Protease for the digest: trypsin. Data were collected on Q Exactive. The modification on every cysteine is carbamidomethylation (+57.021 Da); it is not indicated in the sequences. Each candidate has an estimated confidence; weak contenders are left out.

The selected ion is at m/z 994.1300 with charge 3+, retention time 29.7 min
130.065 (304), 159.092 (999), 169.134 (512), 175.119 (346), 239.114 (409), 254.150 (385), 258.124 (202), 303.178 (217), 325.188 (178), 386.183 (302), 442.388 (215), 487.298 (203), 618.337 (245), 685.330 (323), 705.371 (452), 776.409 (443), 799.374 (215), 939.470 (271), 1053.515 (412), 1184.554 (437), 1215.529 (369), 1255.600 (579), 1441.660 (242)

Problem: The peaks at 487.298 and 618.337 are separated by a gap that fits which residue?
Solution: The step is 131.039; methionine (M) has residue mass 131.040 and matches it.

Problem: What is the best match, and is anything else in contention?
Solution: THFEGINAESEPVGAWAMNYASMAIQR
Probability correct: 0.99

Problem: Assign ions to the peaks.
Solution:
y1 175.119
y2 303.178
y4 487.298
y5 618.337
y6 705.371
y7 776.409
y8 939.470
y9 1053.515
y10 1184.554
y11 1255.600
y12 1441.660
b2 239.114
b3 386.183
b6 685.330
b7 799.374
b11 1215.529
int PVG 254.150
int AW 258.124
int PVGA 325.188
immonium W 159.092

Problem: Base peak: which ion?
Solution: The peak at m/z 159.092 comes from immonium W, that is, the immonium ion of tryptophan.

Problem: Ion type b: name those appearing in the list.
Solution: b2, b3, b6, b7 and b11.

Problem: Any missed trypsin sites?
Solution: Missed sites: 0.

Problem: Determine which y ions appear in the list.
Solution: y1, y2, y4, y5, y6, y7, y8, y9, y10, y11 and y12.